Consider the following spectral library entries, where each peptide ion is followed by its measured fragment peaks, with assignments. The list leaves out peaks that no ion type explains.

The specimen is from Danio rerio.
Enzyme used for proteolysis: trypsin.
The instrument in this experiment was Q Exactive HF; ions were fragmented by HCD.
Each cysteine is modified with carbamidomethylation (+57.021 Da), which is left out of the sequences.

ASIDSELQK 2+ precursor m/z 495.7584
129.103,379 (y1-H2O)
130.086,103 (y1-NH3)
131.082,220 (a2)
147.113,225 (y1)
159.077,183 (b2)
275.172,113 (y2)
388.254,109 (y3)
604.332,323 (y5)
719.361,999 (y6)
832.442,300 (y7)
919.482,157 (y8)
Posterior probability: 99%